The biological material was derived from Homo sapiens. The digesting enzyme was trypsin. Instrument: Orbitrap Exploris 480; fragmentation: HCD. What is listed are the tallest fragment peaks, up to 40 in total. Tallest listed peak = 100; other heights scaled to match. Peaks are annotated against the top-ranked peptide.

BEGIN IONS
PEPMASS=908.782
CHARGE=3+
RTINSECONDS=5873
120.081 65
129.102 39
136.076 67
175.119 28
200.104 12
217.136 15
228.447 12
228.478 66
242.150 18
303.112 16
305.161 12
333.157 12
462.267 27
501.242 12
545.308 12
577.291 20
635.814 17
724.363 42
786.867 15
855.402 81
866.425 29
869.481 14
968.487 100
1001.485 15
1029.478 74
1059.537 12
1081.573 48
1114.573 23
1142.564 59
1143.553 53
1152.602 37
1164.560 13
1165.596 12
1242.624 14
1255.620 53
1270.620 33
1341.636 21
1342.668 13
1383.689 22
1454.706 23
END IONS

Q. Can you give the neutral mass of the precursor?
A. Subtract 1.00728 from the m/z and multiply the result by 3: 2723.324 Da.

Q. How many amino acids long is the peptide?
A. It has 24 residues.

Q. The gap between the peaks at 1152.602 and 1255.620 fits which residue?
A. Subtraction gives 103.018, which matches the residue mass of cysteine (C) (103.009).

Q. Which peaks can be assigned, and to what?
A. y1 +R = 175.119, y4 +VTS = 462.267, y5 +D = 577.291, y6 +F = 724.363, y7 +M = 855.402, y8 +I = 968.487, y9 +I = 1081.573, y10 +A = 1152.602, y11 +C = 1255.620, y12 +Q = 1383.689, y13 +A = 1454.706, b8 = 866.425, b9 +Y = 1029.478, b10 +I = 1142.564, b11 +Q = 1270.620, b11²⁺ = 635.814, b14²⁺ +AQC = 786.867, a9 = 1001.485, a10 = 1114.573, a11 = 1242.624, int. QA = 200.104, int. IQ = 242.150, int. AQC = 303.112, immonium F = 120.081, immonium Y = 136.076

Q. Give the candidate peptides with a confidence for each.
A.
  FGGLRDGYYIQAQCAIIMFDVTSR, probability 99%

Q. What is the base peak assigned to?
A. m/z 968.487 represents y8, namely the last 8 residues (IMFDVTSR), charge 1+.

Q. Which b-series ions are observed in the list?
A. b8, b9, b10, b11 and b14.

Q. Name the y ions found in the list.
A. y1, y4, y5, y6, y7, y8, y9, y10, y11, y12 and y13.